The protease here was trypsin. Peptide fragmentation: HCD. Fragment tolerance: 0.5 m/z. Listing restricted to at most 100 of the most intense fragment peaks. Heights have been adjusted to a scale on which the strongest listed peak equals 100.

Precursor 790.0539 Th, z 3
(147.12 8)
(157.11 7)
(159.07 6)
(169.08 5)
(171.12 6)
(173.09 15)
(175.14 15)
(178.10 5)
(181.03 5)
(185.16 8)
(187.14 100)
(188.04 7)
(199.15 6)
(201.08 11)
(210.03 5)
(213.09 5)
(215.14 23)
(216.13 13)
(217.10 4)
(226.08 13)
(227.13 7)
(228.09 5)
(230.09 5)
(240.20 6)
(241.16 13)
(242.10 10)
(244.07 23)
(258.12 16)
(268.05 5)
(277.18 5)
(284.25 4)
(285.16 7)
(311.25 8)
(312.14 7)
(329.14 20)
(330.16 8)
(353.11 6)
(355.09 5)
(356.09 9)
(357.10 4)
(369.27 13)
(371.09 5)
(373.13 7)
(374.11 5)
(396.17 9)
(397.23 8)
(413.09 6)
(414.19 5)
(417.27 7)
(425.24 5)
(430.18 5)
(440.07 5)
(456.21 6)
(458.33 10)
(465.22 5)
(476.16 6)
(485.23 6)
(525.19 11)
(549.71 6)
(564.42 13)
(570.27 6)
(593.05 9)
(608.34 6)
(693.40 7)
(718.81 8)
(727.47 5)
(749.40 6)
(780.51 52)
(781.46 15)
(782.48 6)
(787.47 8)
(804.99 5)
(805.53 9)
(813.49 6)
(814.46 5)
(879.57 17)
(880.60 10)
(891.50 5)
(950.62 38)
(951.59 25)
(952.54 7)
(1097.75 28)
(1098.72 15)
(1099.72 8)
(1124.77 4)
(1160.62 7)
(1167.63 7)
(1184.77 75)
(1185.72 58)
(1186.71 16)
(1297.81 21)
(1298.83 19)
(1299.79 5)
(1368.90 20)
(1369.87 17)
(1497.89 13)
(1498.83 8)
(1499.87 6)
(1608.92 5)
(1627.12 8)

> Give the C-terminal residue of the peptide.
Arginine, written R.

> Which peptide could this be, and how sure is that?
1. DVNEEGVQEALSFAVSEFNKR | 99%

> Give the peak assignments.
175.14 is y1 | 187.14 is a2 | 215.14 is b2 | 311.25 is b3-H2O | 329.14 is b3 | 417.27 is y3 | 458.33 is b4 | 564.42 is y4 | 593.05 is y10++ or b11++ | 693.40 is y5 | 718.81 is y19+++ | 749.40 is y13++ | 780.51 is y6 | 781.46 is y6 isotope | 813.49 is y14++ | 879.57 is y7 | 880.60 is y7 isotope | 891.50 is y16++ | 950.62 is y8 | 951.59 is y8 isotope | 1097.75 is y9 or b20++ | 1184.77 is y10 or b11 | 1297.81 is y11 | 1298.83 is y11 isotope | 1368.90 is y12 | 1369.87 is y12 isotope | 1497.89 is y13 | 1498.83 is y13 isotope | 1608.92 is y14-NH3